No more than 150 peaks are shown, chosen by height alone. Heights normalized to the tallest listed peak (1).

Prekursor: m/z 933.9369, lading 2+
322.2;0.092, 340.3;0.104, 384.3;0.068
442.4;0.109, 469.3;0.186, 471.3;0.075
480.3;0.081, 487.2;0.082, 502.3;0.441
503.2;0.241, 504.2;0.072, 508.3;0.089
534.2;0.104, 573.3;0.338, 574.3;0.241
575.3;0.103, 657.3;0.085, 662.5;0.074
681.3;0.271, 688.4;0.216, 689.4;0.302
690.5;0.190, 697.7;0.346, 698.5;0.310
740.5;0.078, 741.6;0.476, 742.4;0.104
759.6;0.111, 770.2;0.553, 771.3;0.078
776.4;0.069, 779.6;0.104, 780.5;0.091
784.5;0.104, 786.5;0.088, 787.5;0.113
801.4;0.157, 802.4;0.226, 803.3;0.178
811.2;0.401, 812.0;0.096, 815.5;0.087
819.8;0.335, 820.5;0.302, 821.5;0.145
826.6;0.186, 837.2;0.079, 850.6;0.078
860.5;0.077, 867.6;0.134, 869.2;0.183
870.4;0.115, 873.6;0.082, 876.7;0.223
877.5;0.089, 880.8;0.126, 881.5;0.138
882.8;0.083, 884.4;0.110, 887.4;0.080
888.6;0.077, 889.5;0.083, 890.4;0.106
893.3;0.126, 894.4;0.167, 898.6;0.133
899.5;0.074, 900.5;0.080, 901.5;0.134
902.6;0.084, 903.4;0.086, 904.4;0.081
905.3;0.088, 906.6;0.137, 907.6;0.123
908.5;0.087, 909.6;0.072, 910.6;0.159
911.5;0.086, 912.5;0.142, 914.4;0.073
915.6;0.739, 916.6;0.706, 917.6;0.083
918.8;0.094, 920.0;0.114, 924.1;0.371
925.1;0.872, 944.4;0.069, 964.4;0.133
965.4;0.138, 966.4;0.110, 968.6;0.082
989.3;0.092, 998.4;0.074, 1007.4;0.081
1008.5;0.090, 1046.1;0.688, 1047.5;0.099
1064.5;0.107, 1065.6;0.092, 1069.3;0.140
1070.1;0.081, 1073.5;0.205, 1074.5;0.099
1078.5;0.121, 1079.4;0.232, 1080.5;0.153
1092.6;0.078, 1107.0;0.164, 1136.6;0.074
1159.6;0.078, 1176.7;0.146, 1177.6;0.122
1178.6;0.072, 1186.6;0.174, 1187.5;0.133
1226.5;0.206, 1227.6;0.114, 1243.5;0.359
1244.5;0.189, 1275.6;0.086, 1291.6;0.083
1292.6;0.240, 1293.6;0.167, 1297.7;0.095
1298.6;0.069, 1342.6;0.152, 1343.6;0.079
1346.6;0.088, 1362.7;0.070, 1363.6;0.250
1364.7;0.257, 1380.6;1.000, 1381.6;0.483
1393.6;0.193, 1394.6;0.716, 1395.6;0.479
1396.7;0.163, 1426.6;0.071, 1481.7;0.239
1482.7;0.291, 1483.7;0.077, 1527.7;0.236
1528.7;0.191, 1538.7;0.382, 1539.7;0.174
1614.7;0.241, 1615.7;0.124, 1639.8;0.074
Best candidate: DHSFPFENLVFEGGGSK, probability 99%
Calculated monoisotopic mass: 1865.8584 Da | Precursor error: +0.4 ppm | Matched intensity: 17% | Observed mass: 1865.859 Da | Order taken from the database: D1-H2, P5-F6, N8-V10, E12-K17
Assignments: 1380.6 -> y13, 925.1 -> prec-H2O++, 1381.6 -> y13 isotope, 681.3 -> y7, 1614.7 -> y15, 1527.7 -> y14, 1528.7 -> y14 isotope, 469.3 -> b4-H2O, 1186.6 -> b10, 1187.5 -> b10 isotope, 340.3 -> b3, 534.2 -> y6, 322.2 -> b3-H2O, 487.2 -> b4, 1007.4 -> y10, 860.5 -> b7, 1136.6 -> y11, 1362.7 -> y13-H2O

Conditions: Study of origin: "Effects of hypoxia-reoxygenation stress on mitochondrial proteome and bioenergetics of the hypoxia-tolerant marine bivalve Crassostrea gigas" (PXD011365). Species of origin: Magallana gigas. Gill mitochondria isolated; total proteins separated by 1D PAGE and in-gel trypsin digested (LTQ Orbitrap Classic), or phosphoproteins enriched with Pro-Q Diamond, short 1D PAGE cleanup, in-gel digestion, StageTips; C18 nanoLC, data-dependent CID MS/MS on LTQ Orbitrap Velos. Experimental condition: material: gill mitochondria; extract: phosphoprotein-enriched mitochondrial proteins. Proteolysis: trypsin. Low-resolution MS/MS; allow 0.5 m/z on fragment masses.